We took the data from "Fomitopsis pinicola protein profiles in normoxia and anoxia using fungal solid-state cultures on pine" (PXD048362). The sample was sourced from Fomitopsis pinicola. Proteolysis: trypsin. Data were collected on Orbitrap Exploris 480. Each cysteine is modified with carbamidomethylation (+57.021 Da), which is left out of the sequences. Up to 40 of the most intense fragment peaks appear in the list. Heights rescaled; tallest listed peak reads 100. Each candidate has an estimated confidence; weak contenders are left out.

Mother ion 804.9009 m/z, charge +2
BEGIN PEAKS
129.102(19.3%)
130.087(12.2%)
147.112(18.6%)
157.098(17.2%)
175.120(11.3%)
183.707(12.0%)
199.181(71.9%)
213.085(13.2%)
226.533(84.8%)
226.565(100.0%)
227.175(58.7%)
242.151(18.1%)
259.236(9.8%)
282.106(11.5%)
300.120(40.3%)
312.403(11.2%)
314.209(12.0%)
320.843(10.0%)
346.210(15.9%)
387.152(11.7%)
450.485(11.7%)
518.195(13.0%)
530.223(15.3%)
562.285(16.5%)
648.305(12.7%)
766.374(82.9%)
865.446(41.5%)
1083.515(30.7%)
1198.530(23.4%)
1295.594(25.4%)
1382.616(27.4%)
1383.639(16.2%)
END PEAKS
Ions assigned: [(129.102, "y1-H2O"), (130.087, "y1-NH3"), (147.112, "y1"), (157.098, "VG internal"), (199.181, "a2"), (213.085, "PD internal"), (227.175, "b2"), (300.120, "SPD internal"), (314.209, "b3"), (346.210, "y3"), (387.152, "SPDS internal"), (562.285, "y5"), (648.305, "y12^2+"), (766.374, "y7"), (865.446, "y8"), (1083.515, "y10"), (1198.530, "y11"), (1295.594, "y12"), (1382.616, "y13")]
Proposed sequence: LLSPDSMVGFSEAQK, firm, 99%
Monoisotopic mass: 1607.7865 Da; Error: +0.5 ppm; Matched intensity: 63%; From protein: Vesicular-fusion protein SEC18 (FOMPIDRAFT_1037363, S8E611); Position in protein: 622-636; Precursor neutral mass: 1607.787 Da